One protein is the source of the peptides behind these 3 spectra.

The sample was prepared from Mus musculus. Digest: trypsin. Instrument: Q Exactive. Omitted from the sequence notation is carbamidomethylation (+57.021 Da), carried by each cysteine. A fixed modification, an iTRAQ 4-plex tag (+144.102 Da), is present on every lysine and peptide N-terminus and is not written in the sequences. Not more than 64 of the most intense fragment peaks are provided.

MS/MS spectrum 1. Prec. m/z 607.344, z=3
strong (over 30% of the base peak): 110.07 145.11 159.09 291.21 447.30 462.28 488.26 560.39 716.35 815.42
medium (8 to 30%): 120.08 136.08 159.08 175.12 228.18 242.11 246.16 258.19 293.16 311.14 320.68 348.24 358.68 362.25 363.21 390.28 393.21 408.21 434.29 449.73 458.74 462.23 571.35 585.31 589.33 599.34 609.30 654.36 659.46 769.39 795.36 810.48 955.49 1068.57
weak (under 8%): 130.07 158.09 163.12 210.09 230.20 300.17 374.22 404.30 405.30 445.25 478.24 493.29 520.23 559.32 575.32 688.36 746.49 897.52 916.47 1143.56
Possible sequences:
1. TQNPMVTGTSVLGVK 0.99
Fragment ions: 145.11 -> whole tag, 159.08 -> int(TG), 246.16 -> b1, 291.21 -> y1, 374.22 -> b2, 390.28 -> y2, 447.30 -> y3, 488.26 -> b3, 560.39 -> y4, 585.31 -> b4, 659.46 -> y5, 716.35 -> b5, 746.49 -> y6, 815.42 -> b6, 916.47 -> b7, 955.49 -> b8-H2O, 1143.56 -> b10-H2O

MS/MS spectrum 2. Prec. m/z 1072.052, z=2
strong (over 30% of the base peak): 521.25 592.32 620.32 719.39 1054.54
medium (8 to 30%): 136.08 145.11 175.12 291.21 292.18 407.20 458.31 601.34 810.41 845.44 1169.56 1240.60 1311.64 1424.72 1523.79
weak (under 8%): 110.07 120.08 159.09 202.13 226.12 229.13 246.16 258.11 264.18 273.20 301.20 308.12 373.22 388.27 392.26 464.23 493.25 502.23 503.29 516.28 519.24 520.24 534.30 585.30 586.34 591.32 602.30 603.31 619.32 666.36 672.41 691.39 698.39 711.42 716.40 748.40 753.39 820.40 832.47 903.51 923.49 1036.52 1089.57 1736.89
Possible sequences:
1. FDGGVVIAADMLGSYGSLAR 0.99
Fragment ions: 120.08 -> F immonium, 136.08 -> Y immonium, 145.11 -> whole tag, 175.12 -> y1, 229.13 -> y2-NH3, 246.16 -> y2, 258.11 -> int(AAD), 264.18 -> a1, 292.18 -> b1, 308.12 -> int(GSY), 407.20 -> b2, 464.23 -> b3, 493.25 -> a4, 503.29 -> y5, 521.25 -> b4, 592.32 -> a5, 602.30 -> b5-H2O, 620.32 -> b5, 666.36 -> y6, 691.39 -> a6, 719.39 -> b6, 753.39 -> y7, 810.41 -> y8, 832.47 -> b7, 903.51 -> b8, 923.49 -> y9, 1036.52 -> y10-H2O, 1054.54 -> y10, 1089.57 -> b10, 1169.56 -> y11, 1240.60 -> y12, 1311.64 -> y13, 1424.72 -> y14, 1523.79 -> y15, 1736.89 -> y18

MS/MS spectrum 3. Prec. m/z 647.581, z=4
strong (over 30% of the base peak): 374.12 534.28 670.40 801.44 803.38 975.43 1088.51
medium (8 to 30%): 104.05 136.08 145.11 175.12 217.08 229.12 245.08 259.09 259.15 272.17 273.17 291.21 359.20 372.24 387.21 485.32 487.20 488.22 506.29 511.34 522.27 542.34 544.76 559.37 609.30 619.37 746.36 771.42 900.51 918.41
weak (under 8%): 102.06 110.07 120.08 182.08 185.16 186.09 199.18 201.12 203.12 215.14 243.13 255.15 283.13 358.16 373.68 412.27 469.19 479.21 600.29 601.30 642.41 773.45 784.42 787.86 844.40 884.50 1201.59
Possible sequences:
1. QVLGQMVIDEELLGDGHSYSPR 0.99
Fragment ions: 102.06 -> E immonium, 104.05 -> M immonium, 110.07 -> H immonium, 136.08 -> Y immonium, 145.11 -> whole tag, 175.12 -> y1, 186.09 -> int(GQ), 201.12 -> int(ID-CO), 215.14 -> int(EL-CO), 217.08 -> int(DE-CO), 229.12 -> int(ID), 243.13 -> int(EL), 245.08 -> int(DE), 255.15 -> y2-NH3, 259.09 -> int(EE), 272.17 -> y2, 273.17 -> b1, 358.16 -> int(IDE), 359.20 -> y3, 372.24 -> b2, 373.68 -> y6 2+, 374.12 -> int(DEE), 479.21 -> y9-H2O 2+, 485.32 -> b3, 487.20 -> int(IDEE), 488.22 -> y9 2+, 522.27 -> y4, 542.34 -> b4, 544.76 -> y10 2+, 601.30 -> y11 2+, 609.30 -> y5, 642.41 -> a5, 670.40 -> b5, 746.36 -> y6, 773.45 -> a6, 784.42 -> b6-NH3, 787.86 -> y14 2+, 801.44 -> b6, 803.38 -> y7, 844.40 -> y15 2+, 900.51 -> b7, 918.41 -> y8, 975.43 -> y9, 1088.51 -> y10, 1201.59 -> y11

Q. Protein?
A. Proteasome subunit beta type-4 (Psmb4, P99026).

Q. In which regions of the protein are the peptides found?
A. TQNPMVTGTSVLGVK (46-60), FDGGVVIAADMLGSYGSLAR (61-80), QVLGQMVIDEELLGDGHSYSPR (110-131).

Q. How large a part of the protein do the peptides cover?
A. 57 of 264 residues, which is 22%.